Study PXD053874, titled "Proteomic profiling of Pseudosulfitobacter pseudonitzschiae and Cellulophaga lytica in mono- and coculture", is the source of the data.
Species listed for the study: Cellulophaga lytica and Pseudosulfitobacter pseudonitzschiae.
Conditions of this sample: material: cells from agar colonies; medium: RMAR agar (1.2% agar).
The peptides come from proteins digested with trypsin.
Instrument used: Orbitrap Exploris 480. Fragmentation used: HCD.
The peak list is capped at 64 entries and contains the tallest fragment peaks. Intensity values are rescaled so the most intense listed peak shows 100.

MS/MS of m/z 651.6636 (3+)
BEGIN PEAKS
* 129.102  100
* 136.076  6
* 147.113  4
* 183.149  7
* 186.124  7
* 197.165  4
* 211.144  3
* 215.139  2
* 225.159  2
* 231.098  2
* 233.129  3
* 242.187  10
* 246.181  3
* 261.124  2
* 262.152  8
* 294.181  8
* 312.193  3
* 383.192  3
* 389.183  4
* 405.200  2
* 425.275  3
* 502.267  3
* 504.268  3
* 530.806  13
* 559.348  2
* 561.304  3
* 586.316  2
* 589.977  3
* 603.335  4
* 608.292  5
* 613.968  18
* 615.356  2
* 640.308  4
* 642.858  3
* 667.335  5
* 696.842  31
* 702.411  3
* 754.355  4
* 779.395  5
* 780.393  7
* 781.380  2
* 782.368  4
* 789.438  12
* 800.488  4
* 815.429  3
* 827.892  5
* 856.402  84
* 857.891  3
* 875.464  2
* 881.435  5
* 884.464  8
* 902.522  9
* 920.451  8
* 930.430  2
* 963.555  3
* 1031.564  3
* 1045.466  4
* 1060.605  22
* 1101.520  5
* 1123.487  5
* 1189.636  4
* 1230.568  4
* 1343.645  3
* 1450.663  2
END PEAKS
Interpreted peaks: 136.08 is immonium Y, 225.16 is b2-17, 242.19 is b2, 262.15 is y2, 561.30 is b5, 586.32 is b10^2, 613.97 is y15^3, 640.31 is y10^2, 667.34 is y5, 696.84 is y11^2, 754.36 is y12^2, 782.37 is y6, 827.89 is y13^2, 856.40 is y14^2, 920.45 is y15^2, 1123.49 is y9
Best match: LKGFDIRPEDDYLESR, 99%
PTMs: none
Chemical formula: C86H133N23O29
Error: +2.6 ppm
From protein: Homogentisate 12-dioxygenase (Celly_0865, F0RD10)
Measured neutral mass: 1951.969 Da
Specificity: one end was not made by the enzyme
Order taken from the database: P8-D10, Y12-E14, S15-R16